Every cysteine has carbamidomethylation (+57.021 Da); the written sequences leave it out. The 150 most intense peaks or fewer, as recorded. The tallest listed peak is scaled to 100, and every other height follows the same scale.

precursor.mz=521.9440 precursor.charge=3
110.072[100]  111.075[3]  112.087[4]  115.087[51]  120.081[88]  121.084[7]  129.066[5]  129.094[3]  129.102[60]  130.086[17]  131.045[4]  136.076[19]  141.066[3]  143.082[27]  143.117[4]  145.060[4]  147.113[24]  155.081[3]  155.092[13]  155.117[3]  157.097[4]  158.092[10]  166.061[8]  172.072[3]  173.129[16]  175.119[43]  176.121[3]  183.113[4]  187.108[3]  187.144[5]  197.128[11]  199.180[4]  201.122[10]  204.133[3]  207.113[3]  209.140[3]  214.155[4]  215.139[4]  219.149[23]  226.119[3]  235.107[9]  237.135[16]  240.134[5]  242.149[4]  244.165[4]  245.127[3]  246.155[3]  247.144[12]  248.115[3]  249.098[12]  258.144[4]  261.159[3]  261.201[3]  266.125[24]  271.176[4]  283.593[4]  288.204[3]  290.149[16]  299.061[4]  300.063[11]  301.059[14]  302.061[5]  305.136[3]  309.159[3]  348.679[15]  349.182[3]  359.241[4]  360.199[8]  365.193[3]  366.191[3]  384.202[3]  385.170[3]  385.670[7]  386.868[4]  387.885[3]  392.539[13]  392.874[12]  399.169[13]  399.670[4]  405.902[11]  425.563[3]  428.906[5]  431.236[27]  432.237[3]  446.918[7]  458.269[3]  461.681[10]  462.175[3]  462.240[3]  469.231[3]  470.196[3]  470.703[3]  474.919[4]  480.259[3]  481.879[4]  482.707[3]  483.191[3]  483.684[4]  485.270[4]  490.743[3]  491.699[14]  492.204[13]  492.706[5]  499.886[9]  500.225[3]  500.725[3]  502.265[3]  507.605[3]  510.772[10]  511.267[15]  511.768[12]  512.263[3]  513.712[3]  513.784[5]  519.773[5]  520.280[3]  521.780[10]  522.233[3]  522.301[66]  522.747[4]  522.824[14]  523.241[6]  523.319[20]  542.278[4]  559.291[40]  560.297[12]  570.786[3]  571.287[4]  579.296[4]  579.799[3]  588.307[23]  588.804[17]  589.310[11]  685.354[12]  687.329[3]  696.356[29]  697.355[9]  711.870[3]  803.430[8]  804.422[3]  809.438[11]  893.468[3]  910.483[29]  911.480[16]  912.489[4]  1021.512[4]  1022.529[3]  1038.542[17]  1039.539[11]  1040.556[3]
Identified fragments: 110.07 (imm H), 120.08 (imm F), 115.09 (a1), 175.12 (y1), 559.29 (y5), 910.48 (y8), 696.36 (y6), 431.24 (y4), 143.08 (b1), 266.13 (internal HQ), 588.31 (y10(2+)), 219.15 (internal FV-CO), 588.80 (y10(2+) M+1), 1038.54 (y9), 290.15 (b2), 911.48 (y8 M+1), 237.14 (internal VH), 511.27 (y9-NH3(2+)), 348.68 (y6(2+)), 392.54 (y10(3+)), 247.14 (internal FV), 511.77 (y9-NH3(2+) M+1), 392.87 (y10(3+) M+1), 560.30 (y5 M+1), 809.44 (y7), 589.31 (y10(2+) M+2), 1039.54 (y9 M+1), 197.13 (internal TL-H2O), 510.77 (y9-H2O(2+)), 158.09 (y1-NH3), 697.36 (y6 M+1), 360.20 (y3), 121.08 (imm F M+1), 187.14 (internal TL-CO), 519.77 (y9(2+)), 215.14 (internal TL), 112.09 (imm R-NH3), 579.30 (y10-H2O(2+)), 912.49 (y8 M+2), 1021.51 (y9-NH3), 579.80 (y10-H2O(2+) M+1), 425.56 (y11(3+)), 432.24 (y4 M+1), 512.26 (internal FVHQ), 209.14 (internal VH-CO), 480.26 (internal HQTL), 520.28 (y9(2+) M+1), 246.16 (y2), 176.12 (y1 M+1), 349.18 (y6(2+) M+1), 111.08 (imm H M+1), 893.47 (y8-NH3), 384.20 (internal FVH), 365.19 (internal VHQ)
Candidates, best first:
* [+43.0058]-VFVHQTLHQANAR | 0.99
Mods: carbamylation on the N-terminus
Monoisotopic mass: 1562.8066 Da
Mass error: +2.3 ppm
Protein match: Cytoplasmic dynein 1 heavy chain 1 (DYNC1H1, Q14204)
Position in protein: 3148-3160

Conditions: Sample from Homo sapiens. Sample conditions: material: lung tissue; clinical group: lung squamous cell carcinoma tumor; method: label-free LC-MS/MS, Q Exactive, basic reversed-phase fractionation; fraction: bRPLC fraction 03. The method of fragmentation was HCD.